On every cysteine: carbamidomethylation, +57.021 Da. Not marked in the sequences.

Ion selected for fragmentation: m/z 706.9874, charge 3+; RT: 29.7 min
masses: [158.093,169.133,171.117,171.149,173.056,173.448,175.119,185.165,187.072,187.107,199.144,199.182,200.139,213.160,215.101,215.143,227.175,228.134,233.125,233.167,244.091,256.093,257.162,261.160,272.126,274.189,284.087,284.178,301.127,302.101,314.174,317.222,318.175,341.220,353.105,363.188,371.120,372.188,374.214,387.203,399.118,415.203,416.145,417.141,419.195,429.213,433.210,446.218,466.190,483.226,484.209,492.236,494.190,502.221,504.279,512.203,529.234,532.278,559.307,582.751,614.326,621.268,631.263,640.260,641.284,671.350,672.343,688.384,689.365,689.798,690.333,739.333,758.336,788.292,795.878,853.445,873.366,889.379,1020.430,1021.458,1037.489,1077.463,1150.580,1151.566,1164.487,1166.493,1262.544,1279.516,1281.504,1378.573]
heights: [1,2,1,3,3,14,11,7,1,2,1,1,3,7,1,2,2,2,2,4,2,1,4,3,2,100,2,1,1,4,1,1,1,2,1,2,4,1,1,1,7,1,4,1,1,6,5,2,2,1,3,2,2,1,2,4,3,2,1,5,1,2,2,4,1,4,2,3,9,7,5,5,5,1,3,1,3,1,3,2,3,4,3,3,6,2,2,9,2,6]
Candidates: {"N(deam)GENILVVDSGFDHEESEK": 0.95}
Monoisotopic mass: 2117.9389 Da; Explained intensity: 26%; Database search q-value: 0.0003; Protein's organism: Fusobacterium nucleatum
Assignments: 1279.516 y11 | 689.798 y12²⁺ | 399.118 b4-NH3 | 1164.487 y10 | 1378.573 y12 | 758.336 y6 | 582.751 y10²⁺ | 739.333 y13²⁺ | 640.260 y11²⁺ | 302.101 b3 | 416.145 b4 | 1077.463 y9 | 512.203 b5-NH3 | 873.366 y7 | 529.234 b5 | 1020.430 y8 | 173.056 b2 | 795.878 y14²⁺ | 341.220 int. NIL | 363.188 y3 | 492.236 y4 | 621.268 y5 | 631.263 y11-H2O²⁺ | 284.087 b3-H2O | 314.174 int. VVD

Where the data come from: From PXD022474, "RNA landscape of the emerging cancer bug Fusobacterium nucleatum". The origin of the sample is Fusobacterium nucleatum subsp. nucleatum ATCC 23726. Conditions of this sample: strain: ATCC 23726. The protein sample was treated with trypsin for digestion. Data were collected with HCD fragmentation on Orbitrap Fusion.